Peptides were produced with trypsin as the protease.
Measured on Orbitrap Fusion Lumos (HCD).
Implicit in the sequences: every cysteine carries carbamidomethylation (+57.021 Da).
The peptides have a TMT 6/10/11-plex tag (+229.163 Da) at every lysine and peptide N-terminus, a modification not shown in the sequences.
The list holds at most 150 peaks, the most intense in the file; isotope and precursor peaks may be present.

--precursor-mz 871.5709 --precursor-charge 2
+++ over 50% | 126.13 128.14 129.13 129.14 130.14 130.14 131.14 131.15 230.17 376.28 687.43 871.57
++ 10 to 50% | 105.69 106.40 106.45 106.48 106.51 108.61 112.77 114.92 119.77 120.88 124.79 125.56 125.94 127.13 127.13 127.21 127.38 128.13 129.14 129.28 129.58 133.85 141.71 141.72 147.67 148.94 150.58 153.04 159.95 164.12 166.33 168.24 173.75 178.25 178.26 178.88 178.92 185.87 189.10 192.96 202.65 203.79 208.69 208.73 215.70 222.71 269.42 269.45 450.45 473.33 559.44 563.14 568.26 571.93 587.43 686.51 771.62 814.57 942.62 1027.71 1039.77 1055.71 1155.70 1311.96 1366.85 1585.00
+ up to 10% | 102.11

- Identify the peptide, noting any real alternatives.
  KVQAGLPVDK
Posterior probability: 95%

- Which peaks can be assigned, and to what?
  126.13 -> reporter ion, 127.13 -> reporter ion, 127.13 -> reporter ion, 128.13 -> reporter ion, 128.14 -> reporter ion, 129.13 -> reporter ion, 129.14 -> reporter ion, 129.14 -> reporter ion, 130.14 -> reporter ion, 130.14 -> reporter ion, 131.14 -> reporter ion, 131.15 -> reporter ion, 230.17 -> whole tag, 376.28 -> y1, 559.44 -> a1, 587.43 -> b1, 686.51 -> b2, 687.43 -> y4, 814.57 -> b3, 871.57 -> prec^2, 942.62 -> b5, 1027.71 -> a6, 1055.71 -> b6, 1155.70 -> y9, 1366.85 -> b9

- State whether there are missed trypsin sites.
  Cleavage did not occur after K1; the total is 1.

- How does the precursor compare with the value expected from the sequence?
  The computed m/z is 871.5608; the error is therefore +11.6 ppm.

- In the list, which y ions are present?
  y1, y4 and y9.

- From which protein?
  non-specific serine/threonine protein kinase (Dhaf_3844, B8FS72), residues 267 to 276.